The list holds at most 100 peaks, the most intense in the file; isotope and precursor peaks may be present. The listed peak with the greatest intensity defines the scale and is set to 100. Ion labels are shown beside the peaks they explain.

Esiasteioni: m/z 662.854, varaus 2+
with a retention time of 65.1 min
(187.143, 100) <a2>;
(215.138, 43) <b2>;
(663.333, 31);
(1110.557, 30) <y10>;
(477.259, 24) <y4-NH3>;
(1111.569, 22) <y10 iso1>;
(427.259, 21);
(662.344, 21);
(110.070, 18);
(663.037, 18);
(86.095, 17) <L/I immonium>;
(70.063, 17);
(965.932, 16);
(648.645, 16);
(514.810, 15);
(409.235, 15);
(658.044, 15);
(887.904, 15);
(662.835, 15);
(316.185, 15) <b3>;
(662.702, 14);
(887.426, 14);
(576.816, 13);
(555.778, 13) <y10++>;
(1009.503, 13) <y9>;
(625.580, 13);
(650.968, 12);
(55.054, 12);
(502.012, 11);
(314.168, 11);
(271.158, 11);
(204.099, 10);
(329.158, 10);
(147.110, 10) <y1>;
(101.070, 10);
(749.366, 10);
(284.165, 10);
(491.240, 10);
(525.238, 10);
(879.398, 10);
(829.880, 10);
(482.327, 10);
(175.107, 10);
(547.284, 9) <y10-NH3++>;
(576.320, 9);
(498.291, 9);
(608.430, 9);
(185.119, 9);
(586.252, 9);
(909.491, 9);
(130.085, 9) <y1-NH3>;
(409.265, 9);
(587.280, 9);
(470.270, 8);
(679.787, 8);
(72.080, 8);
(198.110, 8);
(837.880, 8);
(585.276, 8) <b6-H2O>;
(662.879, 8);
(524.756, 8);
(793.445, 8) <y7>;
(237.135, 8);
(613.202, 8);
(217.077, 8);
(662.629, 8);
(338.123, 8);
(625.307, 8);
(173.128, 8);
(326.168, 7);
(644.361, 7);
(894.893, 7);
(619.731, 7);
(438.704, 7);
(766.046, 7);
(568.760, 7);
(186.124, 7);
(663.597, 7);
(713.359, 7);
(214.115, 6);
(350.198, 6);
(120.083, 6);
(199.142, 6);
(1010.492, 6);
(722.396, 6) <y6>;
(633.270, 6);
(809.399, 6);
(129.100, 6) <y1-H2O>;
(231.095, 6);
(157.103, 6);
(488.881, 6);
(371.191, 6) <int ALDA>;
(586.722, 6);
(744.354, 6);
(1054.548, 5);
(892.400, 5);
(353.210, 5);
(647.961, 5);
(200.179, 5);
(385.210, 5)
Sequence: TITTDALDALYK
Probability: 99%
PTMs: none; Bonds covered: 5 of 11; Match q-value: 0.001; Order not shown by the fragments: T1-I2, T4-D5, L7-Y11

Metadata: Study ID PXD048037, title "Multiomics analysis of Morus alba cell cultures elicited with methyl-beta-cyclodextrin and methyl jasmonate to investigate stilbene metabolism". The sample under study is from Morus alba. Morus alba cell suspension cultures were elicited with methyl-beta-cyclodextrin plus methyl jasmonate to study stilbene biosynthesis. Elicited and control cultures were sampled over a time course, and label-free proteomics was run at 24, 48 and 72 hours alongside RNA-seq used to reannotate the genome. Proteins were digested with trypsin. Acquisition details: instrument 6550 iFunnel Q-TOF LC/MS, fragmentation CID.